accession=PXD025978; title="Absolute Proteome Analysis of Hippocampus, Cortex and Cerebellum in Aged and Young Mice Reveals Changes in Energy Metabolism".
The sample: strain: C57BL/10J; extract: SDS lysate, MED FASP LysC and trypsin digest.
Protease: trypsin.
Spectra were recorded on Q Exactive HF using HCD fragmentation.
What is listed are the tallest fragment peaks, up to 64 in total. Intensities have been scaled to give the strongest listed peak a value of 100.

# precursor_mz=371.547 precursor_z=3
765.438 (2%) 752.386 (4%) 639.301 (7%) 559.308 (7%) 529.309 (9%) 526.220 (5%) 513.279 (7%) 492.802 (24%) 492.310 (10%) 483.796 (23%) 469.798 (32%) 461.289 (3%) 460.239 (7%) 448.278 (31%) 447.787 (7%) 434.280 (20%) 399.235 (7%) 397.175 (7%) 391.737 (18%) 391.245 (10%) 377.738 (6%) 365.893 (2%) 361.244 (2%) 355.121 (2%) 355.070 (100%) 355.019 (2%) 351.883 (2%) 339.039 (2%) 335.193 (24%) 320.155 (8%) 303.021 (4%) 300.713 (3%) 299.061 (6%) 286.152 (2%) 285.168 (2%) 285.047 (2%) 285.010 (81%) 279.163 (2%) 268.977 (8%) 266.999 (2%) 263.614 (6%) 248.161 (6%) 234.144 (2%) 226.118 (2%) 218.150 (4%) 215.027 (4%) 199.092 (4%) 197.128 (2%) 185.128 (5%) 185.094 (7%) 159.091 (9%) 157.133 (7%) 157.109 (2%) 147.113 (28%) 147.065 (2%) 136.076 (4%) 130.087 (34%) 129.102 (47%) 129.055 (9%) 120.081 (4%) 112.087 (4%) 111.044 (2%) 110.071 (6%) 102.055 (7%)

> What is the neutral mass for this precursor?
Computed: 1111.619 Da. Method: (m/z − 1.00728) × 3.

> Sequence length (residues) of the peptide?
The peptide is 9 residues long.

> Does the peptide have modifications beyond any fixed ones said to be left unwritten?
None.

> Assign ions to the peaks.
* 147.113 = y1 +K
* 248.161 = y2 +T
* 361.244 = y3 +I
* 397.175 = b3 +RCH
* 199.092 = b3^2
* 526.220 = b4 +E
* 263.614 = b4^2
* 639.301 = b5 +L
* 320.155 = b5^2
* 752.386 = b6 +I
* 129.102 = y1-H2O
* 130.087 = y1-NH3
* 102.055 = imm E
* 110.071 = imm H
* 112.087 = imm R-NH3

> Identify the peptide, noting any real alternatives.
RCHELIITK (confidence 99%)

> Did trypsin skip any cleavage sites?
The peptide has 1, after R1.